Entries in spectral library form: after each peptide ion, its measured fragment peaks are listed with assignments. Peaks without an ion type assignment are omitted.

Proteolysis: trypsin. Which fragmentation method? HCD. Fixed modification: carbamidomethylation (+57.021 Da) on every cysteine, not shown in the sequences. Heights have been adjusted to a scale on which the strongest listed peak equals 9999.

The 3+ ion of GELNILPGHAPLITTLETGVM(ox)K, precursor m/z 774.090
363.177   9999 [internal PGHA]; 1318.730   8251 [y12]; 228.134   7162 [internal LN]; 995.508   5668 [y9]
187.071   5429 [b2]; 1254.726   5131 [y12-CH4SO]; 840.953   4892 [y16^2]; 243.134   4838 [internal EL]
680.326   4699 [y6]; 292.140   4357 [internal PGH]; 551.285   4331 [y5]; 527.281   4209 [b5]
294.148   4084 [y2]; 414.197   4040 [b4]; 931.510   4018 [b9]; 897.491   3933 [y17^2]
510.256   3789 [b5-NH3]; 793.408   3244 [y7]; 573.316   3191 [internal PGHAPL]; 894.455   3169 [y8]
300.155   3147 [b3]; 341.218   3022 [internal LNI]; 808.952   2986 [y16-CH4SO^2]; 215.138   2925 [internal IT]
159.076   2661 [a2]; 200.139   2585 [internal LN-CO]; 499.286   2223 [a5]; 450.239   2195 [y4]
865.493   2181 [y17-CH4SO^2]; 1389.781   2159 [y13]; 616.328   2074 [y6-CH4SO]; 830.463   2002 [y8-CH4SO]
487.287   1924 [y5-CH4SO]; 397.172   1822 [b4-NH3]; 640.369   1748 [b6]; 1213.672   1694 [b12+i]
1002.540   1669 [b10]; 623.340   1606 [b6-NH3]; 1326.761   1586 [b13+i]; 1325.757   1500 [b13]
729.412   1415 [y7-CH4SO]; 1108.590   1383 [y10]; 209.103   1361 [internal HA]; 1212.673   1346 [b12]
888.488   1255 [y17-H2O^2]
Assignment confidence: almost certain, 99%

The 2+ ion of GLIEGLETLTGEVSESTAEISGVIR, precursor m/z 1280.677
1634.823   9999 [y16]; 1533.787   8490 [y15]; 1248.643   6049 [y12]; 1848.946   4226 [y18]
1347.718   4060 [y13]; 1748.901   3093 [y17+i]; 531.324   2837 [y5]; 1747.900   2636 [y17]
1032.572   2414 [y10]; 644.413   2019 [y6]; 795.427   1959 [b8-H2O]; 243.134   1077 [internal IE]
1617.818   1071 [y16-NH3]; 300.155   1064 [internal IEG]; 444.293   998 [y4]; 1161.612   959 [y11]
175.119   868 [y1]; 470.262   839 [b5]; 385.246   821 [a4]; 813.438   786 [b8]
413.241   761 [b4]; 1960.947   756 [y19-NH3]; 712.376   735 [b7]; 773.452   729 [y7]
684.394   686 [a7]; 583.343   680 [b6]; 284.197   654 [b3]; 555.352   652 [a6]
844.497   606 [y8]; 171.112   581 [b2]; 288.202   562 [y2]; 215.140   547 [internal TL]
Assignment confidence: almost certain, 99%

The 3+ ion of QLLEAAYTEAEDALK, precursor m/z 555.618
646.342   9999 [y6]; 775.384   6205 [y7]; 876.432   5756 [y8]; 575.303   3056 [y5]
331.234   2959 [y3]; 446.260   2915 [y4]; 608.341   2732 [b6-H2O]; 147.113   2722 [y1]
626.352   2695 [b6]; 314.170   2556 [internal LEA]; 387.151   2322 [internal AEDA]; 316.114   2297 [internal AED]
243.133   2240 [internal LE]; 260.197   2189 [y2]; 537.305   2120 [b5-H2O]; 203.103   1952 [internal TE-CO]
231.097   1871 [internal TE]; 757.369   1827 [y7-H2O]; 466.268   1749 [b4-H2O]; 214.155   1631 [a2]
467.253   1460 [b4-NH3]; 201.087   1443 [internal EA]; 338.207   1442 [b3-NH3]; 242.150   1282 [b2]
385.209   1208 [internal LEAA]; 224.139   1164 [b2-H2O]; 557.298   995 [y5-H2O]; 173.092   967 [internal EA-CO]
484.280   859 [b4]; 355.234   856 [b3]; 215.139   845 [internal LE-CO]; 183.077   833 [internal EA-H2O]
1092.525   477 [y10-H2O]; 272.124   472 [internal EAA]; 771.408   467 [b7-H2O]
Assignment confidence: almost certain, 99%

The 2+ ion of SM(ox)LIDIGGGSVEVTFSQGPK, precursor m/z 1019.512
1349.667   9999 [y14]; 348.158   7338 [b3]; 235.074   5937 [b2]; 1577.795   2885 [y16]
516.276   2842 [y5]; 576.268   2788 [b5]; 764.396   2330 [y7]; 663.343   1842 [y6]
1463.769   1841 [y15+i]; 1292.647   1793 [y13]; 558.258   1727 [b5-H2O]; 1462.763   1682 [y15]
992.509   1539 [y9]; 342.203   774 [internal LID]; 863.457   703 [y8]; 301.186   702 [y3]
261.126   672 [internal M(ox)L]; 461.245   605 [b4]; 1091.576   587 [y10]; 201.122   543 [internal VT]
199.180   515 [internal LI-CO]; 1332.667   510 [y14-NH3]; 433.246   503 [a4]; 548.270   489 [a5]
1235.607   457 [y12]; 412.225   435 [y4-NH3]; 186.089   408 [internal QG]; 227.175   406 [internal LI]
Assignment confidence: almost certain, 99%

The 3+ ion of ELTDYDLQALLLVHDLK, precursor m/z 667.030
215.139   9999 [a2]; 1021.641   6757 [y9]; 512.283   6113 [y4]; 837.519   5961 [y7]
724.435   5815 [y6]; 611.351   4702 [y5]; 950.603   4611 [y8]; 217.082   3237 [internal TD]
394.124   3015 [internal DYD]; 260.197   2805 [y2]; 1149.702   2462 [y10]; 279.098   2444 [internal DY]
225.123   2372 [b2-H2O]; 253.093   2348 [internal HD]; 495.173   2198 [internal TDYD]; 326.170   2116 [b3-H2O]
1132.673   2038 [y10-NH3]; 375.224   2027 [y3]; 251.102   1900 [internal DY-CO]; 201.123   1798 [internal DL-CO]
243.133   1629 [b2]; 441.198   1423 [b4-H2O]; 147.113   1407 [y1]; 465.246   1221 [internal LVHD]
242.150   1197 [internal LQ]; 428.214   1187 [internal DLQA]; 352.160   1147 [internal VHD]; 770.934   1047 [y13^2]
689.413   965 [y12^2]; 229.118   912 [internal DL]; 566.845   818 [y10-NH3^2]; 1262.789   811 [y11]
189.087   790 [internal TD-CO]; 357.177   751 [internal DLQ]; 494.272   725 [y4-H2O]; 227.175   713 [internal LL]
632.397   676 [y11^2+i]; 366.178   660 [internal HDL]; 631.895   624 [y11^2]; 313.188   585 [internal LQA]
380.147   577 [internal TDY]
Assignment confidence: almost certain, 99%